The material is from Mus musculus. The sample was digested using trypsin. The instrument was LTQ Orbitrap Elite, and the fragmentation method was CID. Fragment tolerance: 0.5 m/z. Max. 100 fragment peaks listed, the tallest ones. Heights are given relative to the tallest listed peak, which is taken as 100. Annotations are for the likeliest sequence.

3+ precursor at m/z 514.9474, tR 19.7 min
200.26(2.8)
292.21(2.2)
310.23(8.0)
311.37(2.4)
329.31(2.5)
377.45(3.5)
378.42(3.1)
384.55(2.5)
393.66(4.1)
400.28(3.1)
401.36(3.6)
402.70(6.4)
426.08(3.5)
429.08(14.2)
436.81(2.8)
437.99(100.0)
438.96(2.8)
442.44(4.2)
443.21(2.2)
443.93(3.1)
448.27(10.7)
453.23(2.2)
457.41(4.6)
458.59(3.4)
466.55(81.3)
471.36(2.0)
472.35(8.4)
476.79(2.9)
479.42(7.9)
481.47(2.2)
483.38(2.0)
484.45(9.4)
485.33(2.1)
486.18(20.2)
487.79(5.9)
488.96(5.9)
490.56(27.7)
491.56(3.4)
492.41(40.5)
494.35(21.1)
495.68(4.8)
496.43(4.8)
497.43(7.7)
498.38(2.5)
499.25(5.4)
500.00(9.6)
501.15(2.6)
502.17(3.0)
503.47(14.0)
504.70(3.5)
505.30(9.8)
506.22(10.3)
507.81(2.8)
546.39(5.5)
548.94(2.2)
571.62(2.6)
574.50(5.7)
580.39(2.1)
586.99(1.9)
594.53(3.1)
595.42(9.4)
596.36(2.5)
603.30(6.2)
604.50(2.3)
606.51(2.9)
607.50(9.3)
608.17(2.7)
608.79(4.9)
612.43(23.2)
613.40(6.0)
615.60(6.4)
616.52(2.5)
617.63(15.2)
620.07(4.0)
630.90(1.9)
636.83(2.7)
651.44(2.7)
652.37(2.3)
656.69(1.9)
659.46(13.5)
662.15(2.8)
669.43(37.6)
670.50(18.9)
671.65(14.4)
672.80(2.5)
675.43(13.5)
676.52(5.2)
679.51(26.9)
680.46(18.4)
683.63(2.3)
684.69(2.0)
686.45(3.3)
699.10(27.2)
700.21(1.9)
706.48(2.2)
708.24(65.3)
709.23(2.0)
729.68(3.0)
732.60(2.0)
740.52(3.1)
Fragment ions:
mz,ion
310.23,y2
546.39,y4
675.43,y5
437.99,y7^2
679.51,y12^2
483.38,b4
669.43,b6
617.63,b11^2
699.10,b12^2
466.55,b12^3
670.50,b6+i
676.52,y5+i
Leading candidate: [+57.0215]-KPISADAKEVHYK (confidence 25%); or K[+57.0215]PISADAKEVHYK (confidence 20%); or KPISAD[+57.0215]AKEVHYK (confidence 10%); or KPISADAK[+57.0215]EVHYK (confidence 5%)
Too few site-determining ions to place the modification firmly.